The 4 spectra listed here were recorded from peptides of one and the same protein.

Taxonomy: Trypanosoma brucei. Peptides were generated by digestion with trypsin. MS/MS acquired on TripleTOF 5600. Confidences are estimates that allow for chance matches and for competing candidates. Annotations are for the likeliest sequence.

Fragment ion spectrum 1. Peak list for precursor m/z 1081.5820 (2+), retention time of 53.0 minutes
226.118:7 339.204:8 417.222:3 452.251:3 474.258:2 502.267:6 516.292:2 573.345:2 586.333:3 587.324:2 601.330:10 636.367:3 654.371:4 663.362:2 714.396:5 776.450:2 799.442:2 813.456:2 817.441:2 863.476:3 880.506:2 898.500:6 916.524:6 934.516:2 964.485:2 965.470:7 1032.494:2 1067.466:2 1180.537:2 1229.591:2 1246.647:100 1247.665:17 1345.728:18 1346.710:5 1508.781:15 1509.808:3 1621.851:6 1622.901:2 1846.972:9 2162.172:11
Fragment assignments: 417.222 [y3], 516.292 [y4], 663.362 [y5], 776.450 [y6], 863.476 [y7], 934.516 [y8], 1246.647 [y11], 1345.728 [y12], 1508.781 [y13], 1621.851 [y14], 1846.972 [y16], 654.371 [b6], 817.441 [b7], 916.524 [b8], 1229.591 [y11-NH3], 636.367 [b6-H2O], 799.442 [b7-H2O], 898.500 [b8-H2O], 2162.172 [prec], 226.118 [PQ internal], 339.204 [LPQ internal], 502.267 [PQLY internal], 601.330 [PQLYV internal], 1247.665 [y11 M+1], 1346.710 [y12 M+1], 1509.808 [y13 M+1]
Top hit: TTLPQLYVPNTASLFVNQR (very high, 99%)

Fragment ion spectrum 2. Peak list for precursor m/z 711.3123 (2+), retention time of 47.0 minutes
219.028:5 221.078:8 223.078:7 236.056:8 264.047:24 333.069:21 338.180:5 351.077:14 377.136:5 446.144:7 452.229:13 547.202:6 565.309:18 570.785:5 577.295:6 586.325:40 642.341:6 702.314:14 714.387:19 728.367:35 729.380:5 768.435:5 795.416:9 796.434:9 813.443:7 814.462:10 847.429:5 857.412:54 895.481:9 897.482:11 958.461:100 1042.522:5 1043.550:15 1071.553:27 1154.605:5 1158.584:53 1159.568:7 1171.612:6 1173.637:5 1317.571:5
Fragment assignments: 338.180 [y2], 452.229 [y3], 565.309 [y4], 728.367 [y5], 857.412 [y6], 958.461 [y7], 1071.553 [y8], 1158.584 [y9], 264.047 [b2], 351.077 [b3], 570.785 [y9-H2O^2], 333.069 [b3-H2O], 446.144 [b4-H2O], 547.202 [b5-H2O], 236.056 [a2], 702.314 [prec-H2O^2], 729.380 [y5 M+1]
Top hit: NC[Methylthio]SLTEYLNYR (very high, 99%)

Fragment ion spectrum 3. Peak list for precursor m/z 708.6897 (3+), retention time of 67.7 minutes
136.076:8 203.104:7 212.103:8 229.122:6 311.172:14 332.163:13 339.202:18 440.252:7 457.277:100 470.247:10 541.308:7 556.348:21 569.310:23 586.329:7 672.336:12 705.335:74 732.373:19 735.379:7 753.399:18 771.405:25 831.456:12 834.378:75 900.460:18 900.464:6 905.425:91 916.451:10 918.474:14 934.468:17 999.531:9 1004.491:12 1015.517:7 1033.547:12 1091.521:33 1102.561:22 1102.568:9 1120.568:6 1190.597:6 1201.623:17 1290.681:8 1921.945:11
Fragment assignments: 457.277 [y4], 556.348 [y5], 705.335 [y6], 834.378 [y7], 905.425 [y8], 1004.491 [y9], 1091.521 [y10], 1190.597 [y11], 1921.945 [y17], 203.104 [b2], 541.308 [b5], 672.336 [b6], 771.405 [b7], 934.468 [b8], 1033.547 [b9], 1120.568 [b10], 1290.681 [b12], 440.252 [y4-NH3], 753.399 [b7-H2O], 916.451 [b8-H2O], 1015.517 [b9-H2O], 1102.561 [b10-H2O], 1201.623 [b11-H2O], 212.103 [PN internal], 311.172 [VPN internal], 339.202 [PLQ internal], 470.247 [PLQM internal], 569.310 [PLQMV internal], 732.373 [PLQMVY internal], 136.076 [imm. Y]
Top hit: TTPLQMVYVSVAEC[Methylthio]VPNVK (very high, 99%)

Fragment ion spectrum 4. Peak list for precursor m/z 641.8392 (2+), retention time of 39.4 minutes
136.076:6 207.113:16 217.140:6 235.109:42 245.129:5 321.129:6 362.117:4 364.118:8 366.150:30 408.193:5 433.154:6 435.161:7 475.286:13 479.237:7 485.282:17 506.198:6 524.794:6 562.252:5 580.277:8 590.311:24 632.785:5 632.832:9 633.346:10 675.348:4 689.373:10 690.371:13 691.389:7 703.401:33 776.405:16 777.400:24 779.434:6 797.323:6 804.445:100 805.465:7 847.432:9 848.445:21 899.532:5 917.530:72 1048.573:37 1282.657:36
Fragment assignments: 475.286 [y4], 590.311 [y5], 703.401 [y6], 804.445 [y7], 917.530 [y8], 1048.573 [y9], 524.794 [y9^2], 235.109 [b2], 366.150 [b3], 479.237 [b4], 580.277 [b5], 899.532 [y8-H2O], 675.348 [b6-H2O], 207.113 [a2], 632.832 [prec-H2O^2], 1282.657 [prec], 217.140 [ML-CO internal], 245.129 [ML internal], 408.193 [YML internal], 136.076 [imm. Y]
Top hit: AYMLTLDSQLK (very high, 99%)

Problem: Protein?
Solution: Ubiquitin carboxyl-terminal hydrolase, putative (Tb09.160.4020, Q38F03).

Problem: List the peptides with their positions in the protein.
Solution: TTPLQMVYVSVAECVPNVK (566-584), NCSLTEYLNYR (617-627), TTLPQLYVPNTASLFVNQR (645-663), AYMLTLDSQLK (972-982).

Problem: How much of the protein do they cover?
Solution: 4%, that is 60 of 1342 residues.